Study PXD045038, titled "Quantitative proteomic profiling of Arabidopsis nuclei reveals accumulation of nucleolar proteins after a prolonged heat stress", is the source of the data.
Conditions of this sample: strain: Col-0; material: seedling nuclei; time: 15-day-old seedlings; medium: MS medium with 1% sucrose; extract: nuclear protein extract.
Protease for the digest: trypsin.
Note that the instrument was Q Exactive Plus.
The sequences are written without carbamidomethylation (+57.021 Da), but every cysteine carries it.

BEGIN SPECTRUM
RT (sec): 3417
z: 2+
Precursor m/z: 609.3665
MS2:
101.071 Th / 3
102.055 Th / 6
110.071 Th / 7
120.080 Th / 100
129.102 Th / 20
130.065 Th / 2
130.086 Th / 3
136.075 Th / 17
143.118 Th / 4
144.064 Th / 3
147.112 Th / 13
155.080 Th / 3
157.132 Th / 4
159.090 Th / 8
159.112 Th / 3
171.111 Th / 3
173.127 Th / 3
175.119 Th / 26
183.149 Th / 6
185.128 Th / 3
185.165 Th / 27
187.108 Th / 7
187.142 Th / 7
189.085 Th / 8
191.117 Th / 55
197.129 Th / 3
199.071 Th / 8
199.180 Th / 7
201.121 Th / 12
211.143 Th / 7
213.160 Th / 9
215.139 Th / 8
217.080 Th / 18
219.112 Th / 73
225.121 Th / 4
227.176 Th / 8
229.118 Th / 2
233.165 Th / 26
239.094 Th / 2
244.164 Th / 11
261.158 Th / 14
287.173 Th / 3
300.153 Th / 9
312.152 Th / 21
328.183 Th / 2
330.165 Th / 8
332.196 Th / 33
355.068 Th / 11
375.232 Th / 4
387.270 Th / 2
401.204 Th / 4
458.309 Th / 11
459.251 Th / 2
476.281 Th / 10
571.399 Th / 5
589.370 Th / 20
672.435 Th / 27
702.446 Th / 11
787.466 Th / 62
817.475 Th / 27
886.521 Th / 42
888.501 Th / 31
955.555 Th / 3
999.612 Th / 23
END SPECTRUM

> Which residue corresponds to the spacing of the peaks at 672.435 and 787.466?
Peak-to-peak difference 115.031; matches aspartate (D), residue mass 115.027.

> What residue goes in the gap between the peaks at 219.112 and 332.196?
The gap equals 113.084 and corresponds to leucine or isoleucine (L/I), which has a residue mass of 113.084.

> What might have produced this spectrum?
AFLVDTLALVR, probability 0.99

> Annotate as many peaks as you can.
120.080 → imm F
219.112 → b2
787.466 → y7
191.117 → a2
886.521 → y8
332.196 → b3
185.165 → int(LV-28)
672.435 → y6
233.165 → int(FL-28)
175.119 → y1
999.612 → y9
312.152 → int(DTL-18)
217.080 → int(DT)
261.158 → int(FL)
458.309 → y4
213.160 → int(LV)
330.165 → int(DTL)
189.085 → int(DT-28)
199.071 → int(DT-18)
215.139 → int(TL)
187.142 → int(TL-28)
571.399 → y5
401.204 → int(DTLA)
157.132 → int(LA-28)
185.128 → int(LA)
197.129 → int(TL-18)
328.183 → int(LVD)
387.270 → y3

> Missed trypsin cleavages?
Missed cleavages: none.